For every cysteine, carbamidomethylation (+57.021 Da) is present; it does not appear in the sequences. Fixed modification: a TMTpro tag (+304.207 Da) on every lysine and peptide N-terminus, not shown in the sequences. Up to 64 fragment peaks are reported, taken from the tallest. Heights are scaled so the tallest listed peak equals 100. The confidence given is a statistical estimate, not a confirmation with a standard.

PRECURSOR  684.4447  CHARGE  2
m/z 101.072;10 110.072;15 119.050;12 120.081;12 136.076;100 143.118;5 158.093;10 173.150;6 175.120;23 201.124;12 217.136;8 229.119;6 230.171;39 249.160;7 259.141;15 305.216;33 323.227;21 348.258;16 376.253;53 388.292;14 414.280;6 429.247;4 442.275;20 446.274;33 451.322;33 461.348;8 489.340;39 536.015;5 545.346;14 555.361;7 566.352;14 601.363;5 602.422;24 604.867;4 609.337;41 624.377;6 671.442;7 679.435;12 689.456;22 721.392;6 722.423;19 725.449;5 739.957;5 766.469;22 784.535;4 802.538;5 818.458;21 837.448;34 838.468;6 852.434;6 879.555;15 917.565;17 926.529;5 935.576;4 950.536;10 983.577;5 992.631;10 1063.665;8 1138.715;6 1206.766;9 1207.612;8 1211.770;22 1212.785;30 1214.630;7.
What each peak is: {"y1 +K": 451.322, "y2 +D": 566.352, "y3 +L": 679.435, "y4 +S": 766.469, "y5 +L": 879.555, "y6 +I": 992.631, "b1 +A": 376.253, "b2 +I": 489.340, "b3 +L": 602.422, "b4 +S": 689.456, "b5 +L": 802.538, "b6 +D": 917.565, "b4-H2O": 671.442, "b5-H2O": 784.535, "a1": 348.258, "a2": 461.348, "tag ion": 305.216}
Rank 1: AILSLDK
Reliability: 0.99
Alternative assignments: none close
Modified residues: only the fixed ones | Elemental formula: C50[13C]14H112N10[15N]4O17 | Calculated mass: 1366.8681 Da | Error: +4.9 ppm | Matched intensity: 33% | Backbone bonds with an ion: 6 of 6 | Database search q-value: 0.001 | Protein: Solute carrier family 23 member 2 (Slc23a2, Q9EPR4) | Position in protein: 178-184 | Protein's organism: Mus musculus | Order not shown by the fragments: none

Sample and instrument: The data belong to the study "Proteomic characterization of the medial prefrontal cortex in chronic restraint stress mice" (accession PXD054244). The sample was obtained from Mus musculus. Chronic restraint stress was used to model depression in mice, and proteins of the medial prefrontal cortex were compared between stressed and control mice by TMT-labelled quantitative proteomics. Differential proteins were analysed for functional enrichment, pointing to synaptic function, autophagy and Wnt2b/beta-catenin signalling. Conditions of this sample: material: medial prefrontal cortex. Proteolysis: trypsin. Acquisition was done on Orbitrap Fusion Lumos.